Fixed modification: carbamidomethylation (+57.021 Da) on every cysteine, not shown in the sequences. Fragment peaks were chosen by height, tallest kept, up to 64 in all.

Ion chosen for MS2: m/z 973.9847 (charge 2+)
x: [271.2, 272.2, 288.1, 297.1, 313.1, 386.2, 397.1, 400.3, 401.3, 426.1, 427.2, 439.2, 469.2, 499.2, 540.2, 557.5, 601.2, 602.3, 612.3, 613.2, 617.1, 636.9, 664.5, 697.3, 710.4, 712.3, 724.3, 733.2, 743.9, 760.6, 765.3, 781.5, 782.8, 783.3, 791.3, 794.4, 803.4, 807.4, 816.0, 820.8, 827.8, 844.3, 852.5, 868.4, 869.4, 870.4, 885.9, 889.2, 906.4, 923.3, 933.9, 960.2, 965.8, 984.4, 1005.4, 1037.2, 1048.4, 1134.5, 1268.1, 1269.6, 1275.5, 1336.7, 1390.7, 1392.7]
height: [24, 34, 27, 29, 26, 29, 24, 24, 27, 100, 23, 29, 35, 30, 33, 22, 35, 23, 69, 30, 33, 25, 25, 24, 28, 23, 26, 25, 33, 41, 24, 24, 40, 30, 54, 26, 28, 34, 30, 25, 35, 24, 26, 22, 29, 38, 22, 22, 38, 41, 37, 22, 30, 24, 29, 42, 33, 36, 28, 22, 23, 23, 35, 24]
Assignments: 401.3 is y3, 791.3 is y6, 906.4 is y7, 1005.4 is y8, 617.1 is y10^2, 1390.7 is y12, 426.1 is b3-H2O, 540.2 is b4-NH3, 697.3 is b6-H2O, 288.1 is a2
Proposed peptide: EWQLGTVQVDYNLPER, probability 90%
Calculated mass: 1945.9534 Da; Share of listed intensity explained: 20%; Backbone bonds with an ion: 6 of 15; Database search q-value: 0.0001; Protein: Threonine--tRNA ligase (thrS, Q115S7); Position in protein: 447-462; Organism: Trichodesmium erythraeum; Neutral mass: 1945.955 Da; Stretches of unproven order: E1-L4, G5-T6, V7-Q8, Y11-L13, P14-R16

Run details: The sample was taken from Trichodesmium erythraeum IMS101. Sample conditions: strain: IMS101. Digestion enzyme: trypsin. Spectrometer: Orbitrap Fusion. The fragment scans are low resolution (about ±0.5 m/z).